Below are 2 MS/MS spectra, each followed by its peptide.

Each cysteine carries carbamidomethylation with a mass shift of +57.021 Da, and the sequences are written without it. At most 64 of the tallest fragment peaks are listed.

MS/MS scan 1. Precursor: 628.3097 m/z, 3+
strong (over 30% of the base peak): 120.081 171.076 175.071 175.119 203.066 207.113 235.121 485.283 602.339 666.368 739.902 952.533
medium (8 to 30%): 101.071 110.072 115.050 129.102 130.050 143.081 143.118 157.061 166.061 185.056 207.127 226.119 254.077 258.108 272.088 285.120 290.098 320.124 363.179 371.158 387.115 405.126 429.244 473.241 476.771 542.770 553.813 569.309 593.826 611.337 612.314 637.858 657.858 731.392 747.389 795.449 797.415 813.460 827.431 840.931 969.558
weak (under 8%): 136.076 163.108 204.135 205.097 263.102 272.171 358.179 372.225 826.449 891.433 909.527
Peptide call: DSSDFGAPHPQVQSVRR
ID confidence: confident
Theoretical neutral mass: 1881.9082 Da
Fragment matches:
m/z 101.071: immonium Q
m/z 110.072: immonium H
m/z 120.081: immonium F
m/z 175.071: a2
m/z 175.119: y1
m/z 185.056: b2-H2O
m/z 203.066: b2
m/z 205.097: internal-FG
m/z 226.119: internal-PQ
m/z 235.121: internal-PH
m/z 263.102: internal-DF
m/z 272.088: b3-H2O
m/z 290.098: b3
m/z 320.124: internal-DFG
m/z 363.179: internal-HPQ
m/z 387.115: b4-H2O
m/z 405.126: b4
m/z 476.771: y8-NH3²⁺
m/z 485.283: y8²⁺
m/z 553.813: y9²⁺
m/z 593.826: y10-NH3²⁺
m/z 602.339: y10²⁺
m/z 637.858: y11²⁺
m/z 657.858: y12-NH3²⁺
m/z 666.368: y12²⁺
m/z 731.392: y13-NH3²⁺
m/z 739.902: y13²⁺
m/z 797.415: y14²⁺
m/z 840.931: y15²⁺
m/z 952.533: y8-NH3
m/z 969.558: y8

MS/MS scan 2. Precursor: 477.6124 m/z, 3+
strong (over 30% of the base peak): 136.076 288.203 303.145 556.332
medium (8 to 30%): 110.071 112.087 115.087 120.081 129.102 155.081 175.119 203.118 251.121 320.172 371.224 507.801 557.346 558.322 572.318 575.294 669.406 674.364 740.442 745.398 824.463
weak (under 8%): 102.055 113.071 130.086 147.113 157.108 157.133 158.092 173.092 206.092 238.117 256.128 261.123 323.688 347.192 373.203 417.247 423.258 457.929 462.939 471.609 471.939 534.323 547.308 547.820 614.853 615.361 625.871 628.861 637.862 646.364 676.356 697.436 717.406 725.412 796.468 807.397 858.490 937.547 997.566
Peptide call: YRPGTVALREIR
ID confidence: confident
Theoretical neutral mass: 1429.8154 Da
Fragment matches:
m/z 102.055: immonium E
m/z 112.087: immonium R-NH3
m/z 136.076: immonium Y
m/z 155.081: internal-PG
m/z 157.108: y1-H2O
m/z 158.092: y1-NH3
m/z 175.119: y1
m/z 238.117: internal-PGT-H2O
m/z 256.128: internal-PGT
m/z 288.203: y2
m/z 303.145: b2-NH3
m/z 320.172: b2
m/z 371.224: y10³⁺
m/z 373.203: b7²⁺
m/z 417.247: y3
m/z 423.258: y11³⁺
m/z 471.609: p-H2O³⁺
m/z 471.939: p-NH3³⁺
m/z 507.801: b9²⁺
m/z 547.820: y10-NH3²⁺
m/z 556.332: y10²⁺
m/z 572.318: b10²⁺
m/z 575.294: b5
m/z 625.871: y11-NH3²⁺
m/z 628.861: b11²⁺
m/z 646.364: a6
m/z 669.406: y5-NH3
m/z 674.364: b6
m/z 717.406: a7
m/z 740.442: y6-NH3
m/z 745.398: b7
m/z 858.490: b8
m/z 997.566: b9-NH3

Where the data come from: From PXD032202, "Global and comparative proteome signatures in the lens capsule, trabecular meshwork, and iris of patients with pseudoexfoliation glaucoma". The biological material was derived from Homo sapiens. Experimental condition: clinical group: pseudoexfoliation glaucoma. Digestion enzyme: trypsin. Peptides were fragmented with HCD and the spectra were recorded on Q Exactive.